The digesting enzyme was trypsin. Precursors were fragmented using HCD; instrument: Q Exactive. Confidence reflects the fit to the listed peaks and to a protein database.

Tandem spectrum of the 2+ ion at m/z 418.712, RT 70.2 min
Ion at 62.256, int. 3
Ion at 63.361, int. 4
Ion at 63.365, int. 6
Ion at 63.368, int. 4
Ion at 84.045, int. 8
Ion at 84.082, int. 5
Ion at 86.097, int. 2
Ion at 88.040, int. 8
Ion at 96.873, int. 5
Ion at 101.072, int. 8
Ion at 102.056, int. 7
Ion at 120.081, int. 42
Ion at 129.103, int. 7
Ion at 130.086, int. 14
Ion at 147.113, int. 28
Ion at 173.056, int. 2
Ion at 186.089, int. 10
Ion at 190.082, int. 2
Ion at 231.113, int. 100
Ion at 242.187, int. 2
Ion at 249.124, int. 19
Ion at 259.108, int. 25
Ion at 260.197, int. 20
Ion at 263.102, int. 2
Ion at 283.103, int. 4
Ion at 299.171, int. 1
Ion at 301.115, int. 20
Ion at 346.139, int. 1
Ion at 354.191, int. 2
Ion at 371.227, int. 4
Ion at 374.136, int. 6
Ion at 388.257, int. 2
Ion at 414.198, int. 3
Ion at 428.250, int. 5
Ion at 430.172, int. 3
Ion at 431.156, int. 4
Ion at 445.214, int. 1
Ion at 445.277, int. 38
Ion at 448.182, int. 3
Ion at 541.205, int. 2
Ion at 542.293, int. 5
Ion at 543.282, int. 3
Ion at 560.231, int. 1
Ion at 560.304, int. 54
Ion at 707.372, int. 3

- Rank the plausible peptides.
  1. EFDGQIK | 99%

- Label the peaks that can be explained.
  147.113 [y1], 260.197 [y2], 388.257 [y3], 445.277 [y4], 560.304 [y5], 707.372 [y6], 354.191 [y6++], 129.103 [y1-H2O], 130.086 [y1-NH3], 242.187 [y2-H2O], 371.227 [y3-NH3], 428.250 [y4-NH3], 542.293 [y5-H2O], 543.282 [y5-NH3], 259.108 [b2-H2O], 374.136 [b3-H2O], 431.156 [b4-H2O], 102.056 [a1], 249.124 [a2], 173.056 [DG internal], 186.089 [GQ internal], 263.102 [FD internal], 299.171 [GQI internal], 301.115 [DGQ internal], 414.198 [DGQI internal], 448.182 [FDGQ internal], 84.045 [imm E-H2O], 84.082 [imm K-NH3], 86.097 [imm L/I], 88.040 [imm D], 101.072 [imm Q], 120.081 [imm F]

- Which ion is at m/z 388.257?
  m/z 388.257 corresponds to y3, i.e. the last 3 residues (QIK), charge 1+.

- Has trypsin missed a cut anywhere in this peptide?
  Zero missed sites.

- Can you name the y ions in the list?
  y1, y2, y3, y4, y5 and y6.